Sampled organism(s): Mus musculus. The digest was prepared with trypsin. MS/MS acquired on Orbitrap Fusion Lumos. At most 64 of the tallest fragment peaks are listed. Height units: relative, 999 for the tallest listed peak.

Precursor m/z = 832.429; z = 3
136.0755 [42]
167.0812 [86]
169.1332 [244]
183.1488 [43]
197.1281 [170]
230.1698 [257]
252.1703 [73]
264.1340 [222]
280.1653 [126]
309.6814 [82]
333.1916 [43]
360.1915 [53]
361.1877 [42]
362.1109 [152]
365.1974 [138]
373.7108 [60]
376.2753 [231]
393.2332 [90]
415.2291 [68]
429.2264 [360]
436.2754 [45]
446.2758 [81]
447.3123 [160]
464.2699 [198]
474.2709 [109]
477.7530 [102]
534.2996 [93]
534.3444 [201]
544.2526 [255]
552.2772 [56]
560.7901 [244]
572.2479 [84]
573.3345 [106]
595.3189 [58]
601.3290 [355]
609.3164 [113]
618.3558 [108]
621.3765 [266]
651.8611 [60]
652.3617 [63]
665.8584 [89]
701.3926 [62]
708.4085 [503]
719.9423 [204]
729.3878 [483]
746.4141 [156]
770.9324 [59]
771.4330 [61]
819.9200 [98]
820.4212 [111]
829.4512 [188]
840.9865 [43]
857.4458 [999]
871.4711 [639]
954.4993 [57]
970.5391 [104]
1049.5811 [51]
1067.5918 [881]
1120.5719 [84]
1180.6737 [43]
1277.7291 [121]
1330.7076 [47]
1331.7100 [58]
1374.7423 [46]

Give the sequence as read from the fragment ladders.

Precursor m/z 832.429, charge 3+, neutral mass 2494.265 Da.

Reading the y ions from the C-terminus, with water plus a proton (19.018) as the start:
y1 376.2753: +357.2575 = K(+229.16)
y2 447.3123: +71.0370 = A
y3 534.3444: +87.0321 = S
y4 621.3765: +87.0321 = S
y5 708.4085: +87.0320 = S
y6 871.4711: +163.0626 = Y
y7 970.5391: +99.0680 = V
y8 1067.5918: +97.0527 = P
y9 1180.6737: +113.0819 = L/I
y10 1277.7291: +97.0554 = P
Gap between the last y ion and the whole peptide (MH+): 1217.54 = unidentified residues

b ions, from the N-terminus, starting at a proton (1.007):
b1 393.2332: +392.2259 = Y with the terminal +229.16
b2 464.2699: +71.0367 = A
b3 601.3290: +137.0591 = H
b4 729.3878: +128.0588 = Q
b5 857.4458: +128.0580 = Q
b6 954.4993: +97.0535 = P

Between the cleavages of b 954.4993 and y 1277.7291, by the precursor mass: 264.05 = unidentified residues

Combined: [TMT6plex]-YAHQQP[264.05 Da]PLPVYSSSAK[TMT6plex]. These steps give only the mass of each gap. Mass does not tell L from I, so L stands for either.

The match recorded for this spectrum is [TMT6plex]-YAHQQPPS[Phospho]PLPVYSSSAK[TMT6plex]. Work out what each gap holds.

Gap 264.05 -> PS[Phospho] (264.051)
Calculated mass 2494.266 Da; observed 2494.265 Da.

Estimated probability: 99%
Marked peaks: b5 857.4458 | y8 1067.5918 | y6 871.4711 | y5 708.4085 | b4 729.3878 | b5^2+ 429.2264 | b3 601.3290 | y4 621.3765 | whole tag 230.1698 | int PV-28 169.1332 | b8-98^2+ 560.7901 | y1 376.2753 | y3 534.3444 | b2 464.2699 | a5 829.4512 | int PV 197.1281 | y2 447.3123 | int PPS[Phospho] 362.1109 | b4^2+ 365.1974 | y10 1277.7291 | b9-98^2+ 609.3164 | y13^2+ iso1 820.4212 | a3 573.3345 | y7 970.5391 | b6^2+ 477.7530 | y13^2+ 819.9200 | y8^2+ 534.2996 | b1 393.2332 | b10-98^2+ 665.8584 | b8-98 1120.5719 | int PPS[Phospho]PL 572.2479 | a4 701.3926 | y13-98^2+ iso1 771.4330 | y13-98^2+ 770.9324 | b10-98 iso1 1331.7100 | b6 954.4993 | int PVY 360.1915 | y8-18 1049.5811 | b10-98 1330.7076 | a2 436.2754 | y9 1180.6737 | Imm-Y 136.0755